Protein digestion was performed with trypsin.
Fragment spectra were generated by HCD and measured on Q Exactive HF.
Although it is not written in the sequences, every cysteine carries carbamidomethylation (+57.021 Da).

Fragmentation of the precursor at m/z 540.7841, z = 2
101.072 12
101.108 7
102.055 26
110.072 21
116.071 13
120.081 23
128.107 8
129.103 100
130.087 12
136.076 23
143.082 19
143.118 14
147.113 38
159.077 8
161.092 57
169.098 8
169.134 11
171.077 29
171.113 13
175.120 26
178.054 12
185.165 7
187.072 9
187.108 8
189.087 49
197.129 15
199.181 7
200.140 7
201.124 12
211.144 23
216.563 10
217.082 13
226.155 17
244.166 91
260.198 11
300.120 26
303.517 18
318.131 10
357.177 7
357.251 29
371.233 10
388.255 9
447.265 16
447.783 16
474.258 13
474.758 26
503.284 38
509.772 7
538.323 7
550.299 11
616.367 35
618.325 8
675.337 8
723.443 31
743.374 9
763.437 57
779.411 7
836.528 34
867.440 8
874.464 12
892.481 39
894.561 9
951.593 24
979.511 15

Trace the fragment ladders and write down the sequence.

Given a precursor m/z of 540.7841 and a charge of 2+, the neutral mass equals 1079.554 Da.

y series, C-terminal end first, starting from the mass of water plus a proton (19.018):
y1 147.113: +128.095 = K
y2 260.198: +113.085 = L/I
y3 388.255: +128.057 = Q
y4 503.284: +115.029 = D
y5 616.367: +113.083 = L/I
y6 763.437: +147.070 = F
y7 892.481: +129.044 = E
y8 979.511: +87.030 = S
From: last y ion; to: whole peptide (MH+); difference: 101.05 = T

Series: b; read from: N-terminus; start: a proton (1.007):
b2 189.087: +188.080 = a gap consistent with G + M, or S + T
b3 318.131: +129.044 = E

So the match is TSEFIDQLK, and its mass works out to 1079.550 Da. The ladders do not distinguish L from I.

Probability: 0.99
Fragment assignments:
immonium Q: 101.07
immonium K: 101.11
immonium E: 102.06
immonium F: 120.08
y1-H2O: 129.10
y1-NH3: 130.09
y1: 147.11
a2: 161.09
b2-H2O: 171.08
b2: 189.09
y2: 260.20
b3-H2O: 300.12
b3: 318.13
int IDQ: 357.18
y3-NH3: 371.23
y3: 388.26
y4: 503.28
y5: 616.37
y6: 763.44
y7-H2O: 874.46
y7: 892.48
y8: 979.51
Likely also present: KGPVLIDIPK, charge 2, m/z 540.35; its peaks: y2 244.17, y3 357.25, b7 723.44, b8 836.53, y9 951.59